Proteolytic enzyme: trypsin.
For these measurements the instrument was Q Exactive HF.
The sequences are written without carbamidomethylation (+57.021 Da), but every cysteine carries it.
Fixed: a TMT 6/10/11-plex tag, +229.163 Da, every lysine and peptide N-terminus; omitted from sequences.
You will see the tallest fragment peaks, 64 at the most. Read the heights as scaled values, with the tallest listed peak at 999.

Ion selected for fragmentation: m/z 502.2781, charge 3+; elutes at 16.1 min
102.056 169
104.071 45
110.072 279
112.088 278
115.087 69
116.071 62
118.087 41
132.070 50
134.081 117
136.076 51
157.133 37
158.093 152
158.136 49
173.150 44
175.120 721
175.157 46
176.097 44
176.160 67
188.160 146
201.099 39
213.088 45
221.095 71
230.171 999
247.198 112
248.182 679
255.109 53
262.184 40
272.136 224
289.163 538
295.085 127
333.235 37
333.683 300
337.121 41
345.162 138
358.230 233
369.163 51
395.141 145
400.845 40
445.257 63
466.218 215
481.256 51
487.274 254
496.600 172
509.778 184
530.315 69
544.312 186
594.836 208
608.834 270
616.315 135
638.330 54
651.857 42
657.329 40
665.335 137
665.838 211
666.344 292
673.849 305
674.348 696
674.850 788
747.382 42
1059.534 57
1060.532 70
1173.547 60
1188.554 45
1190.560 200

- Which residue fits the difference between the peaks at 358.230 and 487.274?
  Delta = 129.044; match: glutamate (E) (residue mass 129.043).

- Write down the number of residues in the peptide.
  8 residues long.

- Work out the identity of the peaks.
  175.120 (y1); 289.163 (y2); 445.257 (y5²⁺); 509.778 (y6²⁺); 358.230 (b1); 487.274 (b2); 616.315 (b3); 544.312 (b5²⁺); 608.834 (b6²⁺); 158.093 (y1-NH3); 272.136 (y2-NH3); 496.600 (precursor-NH3³⁺); 102.056 (immonium E); 112.088 (immonium R-NH3); 230.171 (cleaved tag)

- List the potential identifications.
  QEENKENR
How sure: very high
Also possible: -